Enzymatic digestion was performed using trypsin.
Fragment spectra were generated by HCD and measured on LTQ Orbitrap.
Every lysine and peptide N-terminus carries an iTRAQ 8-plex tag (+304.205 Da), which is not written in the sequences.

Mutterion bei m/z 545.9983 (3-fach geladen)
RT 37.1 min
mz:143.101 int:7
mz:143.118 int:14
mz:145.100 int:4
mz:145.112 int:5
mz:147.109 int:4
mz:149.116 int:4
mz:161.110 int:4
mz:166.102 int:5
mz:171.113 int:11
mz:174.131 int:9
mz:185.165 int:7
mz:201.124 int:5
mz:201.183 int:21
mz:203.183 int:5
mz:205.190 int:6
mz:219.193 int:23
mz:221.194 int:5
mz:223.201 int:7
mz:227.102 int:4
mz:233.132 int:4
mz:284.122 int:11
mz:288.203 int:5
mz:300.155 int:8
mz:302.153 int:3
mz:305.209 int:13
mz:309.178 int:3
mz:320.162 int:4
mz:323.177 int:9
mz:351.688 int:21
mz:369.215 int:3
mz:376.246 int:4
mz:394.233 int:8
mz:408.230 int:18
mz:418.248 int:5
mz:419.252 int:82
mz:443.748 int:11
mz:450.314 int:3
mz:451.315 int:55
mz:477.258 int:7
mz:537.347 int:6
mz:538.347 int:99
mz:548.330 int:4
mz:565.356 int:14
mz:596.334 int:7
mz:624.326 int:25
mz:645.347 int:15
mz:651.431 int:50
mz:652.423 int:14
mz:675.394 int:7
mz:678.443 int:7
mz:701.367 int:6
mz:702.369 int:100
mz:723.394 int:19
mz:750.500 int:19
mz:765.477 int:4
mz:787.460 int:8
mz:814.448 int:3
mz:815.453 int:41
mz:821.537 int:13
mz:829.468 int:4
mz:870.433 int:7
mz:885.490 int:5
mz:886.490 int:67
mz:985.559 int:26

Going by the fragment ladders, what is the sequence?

At charge 3+, a precursor m/z of 545.9983 gives a neutral mass of 1634.973 Da.

y series, read from the C-terminus, beginning at water plus a proton (19.018):
y1 451.315: +432.297 = K(+304.21)
y2 538.347: +87.032 = S
y3 651.431: +113.084 = L/I
y4 750.500: +99.069 = V
y5 821.537: +71.037 = A
Going from the last y ion to the whole peptide (MH+): 814.44 = an unread stretch

The b-ion series, read from the N-terminus, with a start of 1.007 (one proton):
b1 419.252: +418.245 = N with the terminal +304.21
b3 645.347: +226.095 = a gap, perhaps E + P
b4 702.369: +57.022 = G
b5 815.453: +113.084 = L/I
b6 886.490: +71.037 = A
b7 985.559: +99.069 = V
The gap from the last b ion to the whole peptide (MH+, less water) is 632.41, which corresponds to an unread stretch

Reading, N- to C-terminus: N[226.095 Da]GLAVLSK (unresolved stretches are given as masses). Read L as L or I.

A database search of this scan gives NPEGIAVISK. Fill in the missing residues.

226.095: PE, 226.095 by calculation
Peptide mass: 1634.982 Da (calculated).

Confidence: 0.99
Peak assignments:
143.118,GI-CO internal
171.113,GI internal
201.124,IS internal
227.102,PE internal
284.122,PEG internal
300.155,EGI internal
305.209,intact tag
419.252,b1
451.315,y1
538.347,y2
645.347,b3
651.431,y3
702.369,b4
750.500,y4
787.460,a5
815.453,b5
821.537,y5
886.490,b6
985.559,b7